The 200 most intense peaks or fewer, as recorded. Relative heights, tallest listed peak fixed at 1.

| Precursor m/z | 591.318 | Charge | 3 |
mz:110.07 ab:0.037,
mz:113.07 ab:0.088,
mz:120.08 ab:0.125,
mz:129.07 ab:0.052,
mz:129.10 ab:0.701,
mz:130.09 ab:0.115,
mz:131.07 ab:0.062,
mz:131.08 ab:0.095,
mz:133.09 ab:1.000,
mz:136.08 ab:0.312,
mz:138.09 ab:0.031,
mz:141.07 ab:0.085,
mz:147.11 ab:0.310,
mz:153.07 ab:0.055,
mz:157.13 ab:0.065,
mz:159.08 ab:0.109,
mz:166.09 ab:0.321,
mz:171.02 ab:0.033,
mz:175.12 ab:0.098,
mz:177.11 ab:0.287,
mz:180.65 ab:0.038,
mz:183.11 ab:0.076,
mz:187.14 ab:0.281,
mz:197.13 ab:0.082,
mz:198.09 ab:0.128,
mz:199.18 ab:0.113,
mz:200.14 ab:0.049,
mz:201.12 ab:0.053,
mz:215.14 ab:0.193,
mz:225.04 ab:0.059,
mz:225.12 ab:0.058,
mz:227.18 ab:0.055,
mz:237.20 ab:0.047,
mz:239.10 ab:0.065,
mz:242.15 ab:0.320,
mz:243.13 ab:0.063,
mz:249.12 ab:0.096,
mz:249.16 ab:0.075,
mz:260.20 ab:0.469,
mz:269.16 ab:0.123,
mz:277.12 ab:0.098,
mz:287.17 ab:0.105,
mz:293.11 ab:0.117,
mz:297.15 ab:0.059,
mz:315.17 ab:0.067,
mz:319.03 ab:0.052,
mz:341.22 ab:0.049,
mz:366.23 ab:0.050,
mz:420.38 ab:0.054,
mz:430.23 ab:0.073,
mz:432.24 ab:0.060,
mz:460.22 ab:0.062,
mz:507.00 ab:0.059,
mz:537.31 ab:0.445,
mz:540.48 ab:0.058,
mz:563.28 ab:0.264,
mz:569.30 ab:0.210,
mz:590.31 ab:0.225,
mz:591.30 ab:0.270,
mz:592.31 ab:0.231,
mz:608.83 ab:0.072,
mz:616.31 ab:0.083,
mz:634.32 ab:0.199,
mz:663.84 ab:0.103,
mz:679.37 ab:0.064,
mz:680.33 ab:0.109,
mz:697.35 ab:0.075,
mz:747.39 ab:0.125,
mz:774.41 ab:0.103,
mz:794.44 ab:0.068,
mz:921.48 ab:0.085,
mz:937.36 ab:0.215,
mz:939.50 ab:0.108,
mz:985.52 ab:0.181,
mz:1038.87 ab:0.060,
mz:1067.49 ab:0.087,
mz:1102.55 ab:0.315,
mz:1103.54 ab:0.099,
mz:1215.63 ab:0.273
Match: GTGVIQLYEIQHGDLK via the M+1 peak
P(correct): 0.90
Mods: none; Monoisotopic mass: 1769.9312 Da; Protein match: Dynein axonemal assembly factor 10 (DNAAF10, Q96MX6); Protein positions: 42-57; Organism: Homo sapiens; Measured neutral mass: 1770.932 Da (M+1 peak)
What each peak is: y1-H2O at 129.10 | y2 at 260.20 | y9 at 1102.55 | imm. Y at 136.08 | y1 at 147.11 | y10 at 1215.63 | y5 at 569.30 | b3-H2O at 198.09 | y1-NH3 at 130.09 | b2 at 159.08 | y6-NH3 at 680.33 | y8 at 939.50 | a4 at 287.17 | y11-NH3^2+ at 663.84 | a2 at 131.08 | y8-H2O at 921.48 | b2-H2O at 141.07 | y6 at 697.35 | b4 at 315.17 | y4 at 432.24 | b4-H2O at 297.15 | internal VIQ at 341.22 | imm. H at 110.07

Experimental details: Sampled organism(s): Homo sapiens. Peptides were generated by digestion with trypsin. The fragments were produced by HCD.